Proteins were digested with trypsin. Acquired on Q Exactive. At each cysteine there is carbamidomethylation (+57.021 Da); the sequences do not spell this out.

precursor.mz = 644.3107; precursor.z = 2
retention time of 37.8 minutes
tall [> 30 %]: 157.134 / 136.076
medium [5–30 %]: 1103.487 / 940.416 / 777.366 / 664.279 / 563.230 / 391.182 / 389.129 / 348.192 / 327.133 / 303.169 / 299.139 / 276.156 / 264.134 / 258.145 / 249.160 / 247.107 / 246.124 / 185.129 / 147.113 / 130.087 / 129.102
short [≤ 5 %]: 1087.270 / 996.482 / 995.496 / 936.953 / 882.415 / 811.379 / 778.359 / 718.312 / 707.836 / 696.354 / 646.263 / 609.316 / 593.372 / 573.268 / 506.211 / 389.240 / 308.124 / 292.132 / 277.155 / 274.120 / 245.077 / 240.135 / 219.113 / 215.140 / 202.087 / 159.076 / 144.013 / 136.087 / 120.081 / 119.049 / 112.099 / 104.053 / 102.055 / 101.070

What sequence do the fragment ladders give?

With m/z 644.3107 and charge 2+, the precursor has a neutral mass of 1286.607 Da.

The y series is read from the C-terminus and starts from water plus a proton (19.018):
y1 147.113: +128.095 = K
y2 276.156: +129.043 = E
y3 391.182: +115.026 = D
y4 506.211: +115.029 = D
y5 563.230: +57.019 = G
y6 664.279: +101.049 = T
y7 777.366: +113.087 = L/I
y9 1103.487: +326.121 = maybe Y + Y
Gap from the last y ion to MH+: 184.13 = a gap that may be A + L/I (this step gives no order)

b ions read from the N-terminal end; the starting point is a proton (1.007):
b2 185.129: +184.122 = a gap that may be A + L/I (this step gives no order)
b3 348.192: +163.063 = Y

Given the precursor mass, the b ion at 348.192 and the y ion at 777.366 break bonds that are 163.06 apart: Y

That gives {184.122}YYLTGDDEK; these steps do not settle the rest. Each L may be isoleucine.

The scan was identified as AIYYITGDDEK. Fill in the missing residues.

184.122: AI, 184.121 by calculation
Calculated mass 1286.603 Da; observed 1286.607 Da.

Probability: 0.99
Assigned peaks:
y1 147.113
y2 276.156
y3 391.182
y4 506.211
y5 563.230
y6 664.279
y7 777.366
y9 1103.487
b2 185.129
b3 348.192
y1-H2O 129.102
y1-NH3 130.087
y2-H2O 258.145
y6-H2O 646.263
a2 157.134
int(TG) 159.076
int(IT) 215.140
int(DE) 245.077
int(IY-CO) 249.160
int(IY) 277.155
int(YY-CO) 299.139
int(YY) 327.133
int(TGDD) 389.129
immonium E 102.055
immonium Y 136.076